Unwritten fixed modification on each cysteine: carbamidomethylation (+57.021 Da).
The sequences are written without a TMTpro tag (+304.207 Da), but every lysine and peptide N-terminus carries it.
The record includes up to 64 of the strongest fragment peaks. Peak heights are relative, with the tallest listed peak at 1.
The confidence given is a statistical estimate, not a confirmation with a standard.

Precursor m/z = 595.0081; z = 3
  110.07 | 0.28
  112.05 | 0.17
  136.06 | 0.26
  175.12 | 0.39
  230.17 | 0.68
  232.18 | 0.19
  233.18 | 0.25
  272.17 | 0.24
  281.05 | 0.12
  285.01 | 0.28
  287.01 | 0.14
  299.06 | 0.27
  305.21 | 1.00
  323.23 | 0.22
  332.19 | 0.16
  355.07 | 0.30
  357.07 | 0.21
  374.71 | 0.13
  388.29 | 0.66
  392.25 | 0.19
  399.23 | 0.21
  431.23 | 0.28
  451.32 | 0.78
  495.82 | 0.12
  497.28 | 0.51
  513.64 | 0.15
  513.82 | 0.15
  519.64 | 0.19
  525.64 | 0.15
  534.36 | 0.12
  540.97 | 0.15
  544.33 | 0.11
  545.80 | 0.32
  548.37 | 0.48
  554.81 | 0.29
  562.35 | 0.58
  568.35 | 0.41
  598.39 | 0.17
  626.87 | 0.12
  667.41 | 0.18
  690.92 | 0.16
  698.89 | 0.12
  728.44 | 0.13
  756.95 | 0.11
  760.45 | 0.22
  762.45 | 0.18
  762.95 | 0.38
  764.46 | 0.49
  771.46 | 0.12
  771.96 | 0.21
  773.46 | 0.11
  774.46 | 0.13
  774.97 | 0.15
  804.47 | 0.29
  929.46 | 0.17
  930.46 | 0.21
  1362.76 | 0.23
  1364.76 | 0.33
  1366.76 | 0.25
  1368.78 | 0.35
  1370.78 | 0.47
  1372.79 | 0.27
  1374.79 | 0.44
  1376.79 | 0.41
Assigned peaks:
451.32 → y1+ +K
598.39 → y2+ +F
392.25 → b1+ +S
667.41 → y3-H3PO4+
804.47 → y4-H3PO4+
544.33 → b5-H3PO4++
562.35 → precursor-H3PO4+++
110.07 → H immonium
305.21 → intact tag
What it could be:
1. SGKHS(+79.97)FK (0.90)
Modifications: phosphorylation on S5
Mass error: +0.8 ppm
Intensity explained: 20%
Bonds covered: 3 of 6
Protein match: DNA polymerase iota (POLI, Q9UNA4)
Position in protein: 463-469
Organism: Homo sapiens

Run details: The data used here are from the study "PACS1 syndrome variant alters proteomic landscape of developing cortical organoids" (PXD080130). Biological source: Homo sapiens. Sample conditions: material: cortical organoids. Proteolysis: trypsin. Setup: Orbitrap Fusion Lumos, HCD.